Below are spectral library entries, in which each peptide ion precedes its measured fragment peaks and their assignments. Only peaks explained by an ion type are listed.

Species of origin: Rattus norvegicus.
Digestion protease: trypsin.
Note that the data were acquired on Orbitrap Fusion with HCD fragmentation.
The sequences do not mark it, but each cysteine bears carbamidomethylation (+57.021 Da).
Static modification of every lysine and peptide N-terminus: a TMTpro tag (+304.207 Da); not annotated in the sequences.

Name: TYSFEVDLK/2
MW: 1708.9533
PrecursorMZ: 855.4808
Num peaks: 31
120.081 128 immonium F
136.075 54 immonium Y
305.214 494 whole tag
378.267 114 a1
406.262 676 b1
451.319 981 y1
541.330 126 a2
551.315 96 b2-H2O
564.403 999 y2
569.324 351 b2
628.363 64 a3
638.347 77 b3-H2O
656.356 437 b3
679.430 468 y3
775.430 148 a4
778.498 295 y4
785.413 95 b4-H2O
803.424 215 b4
846.477 111 precursor-H2O²⁺
889.531 49 y5-H2O
904.472 123 a5
907.540 137 y5
932.467 706 b5
1003.538 60 a6
1031.535 251 b6
1054.607 173 y6
1128.552 48 b7-H2O
1141.642 134 y7
1146.561 710 b7
1259.646 147 b8
1304.705 76 y8
How sure: 0.99

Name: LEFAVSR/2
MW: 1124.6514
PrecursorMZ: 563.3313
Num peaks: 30
120.081 223 immonium F
157.108 43 y1-H2O
158.092 293 y1-NH3
175.119 999 y1
187.108 63 internal VS
219.113 95 internal FA
244.140 40 y2-H2O
245.124 392 y2-NH3
262.151 224 y2
277.118 42 internal EF
305.214 214 whole tag
318.181 49 internal FAV
330.145 66 internal EFA-H2O
344.193 120 y3-NH3
348.155 168 internal EFA
361.219 116 y3
390.303 131 a1
418.298 264 b1
432.256 115 y4
519.346 46 a2
547.341 525 b2
554.328 148 precursor-H2O²⁺
561.315 37 y5-H2O
579.325 610 y5
666.414 79 a3
694.409 522 b3
708.367 155 y6
737.452 93 a4
765.447 683 b4
864.516 114 b5
How sure: 0.99